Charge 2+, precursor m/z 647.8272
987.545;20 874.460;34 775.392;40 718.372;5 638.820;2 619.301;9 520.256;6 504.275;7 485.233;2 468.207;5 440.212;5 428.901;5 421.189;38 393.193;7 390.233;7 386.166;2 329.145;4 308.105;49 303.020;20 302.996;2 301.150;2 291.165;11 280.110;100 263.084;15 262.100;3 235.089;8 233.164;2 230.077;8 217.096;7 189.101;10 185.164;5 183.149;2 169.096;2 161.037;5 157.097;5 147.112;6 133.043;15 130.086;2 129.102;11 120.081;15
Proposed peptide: C[Carbamidomethyl]FIVGVDNVGSK - secure, 99%
Elemental formula: C56H91N15O18S
Theoretical neutral mass: 1293.6387 Da
Precursor mass error: +0.9 ppm
Backbone bonds with an ion: 9 of 11
Peak labels: imm(F) = 120.081 | y1-H2O = 129.102 | y1-NH3 = 130.086 | a1 = 133.043 | y1 = 147.112 | int(VG) = 157.097 | int(DN) = 230.077 | a2 = 280.110 | y3 = 291.165 | y6-H2O^2+ = 301.150 | b2 = 308.105 | int(VDN) = 329.145 | int(GVDN) = 386.166 | y4 = 390.233 | a3 = 393.193 | b3 = 421.189 | y5 = 504.275 | b4 = 520.256 | y6 = 619.301 | parent-H2O^2+ = 638.820 | y7 = 718.372 | y8 = 775.392 | y9 = 874.460 | y10 = 987.545

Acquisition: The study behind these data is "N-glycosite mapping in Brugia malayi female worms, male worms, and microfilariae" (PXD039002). The material is from Brugia malayi. Recorded for this sample: material: whole worms; time: adult female; treatment: PNGase F deglycosylation in 18O water; extract: total tryptic peptides (no enrichment). For digestion, trypsin was used. The peptide ions were fragmented by HCD; the mass spectrometer was Q Exactive.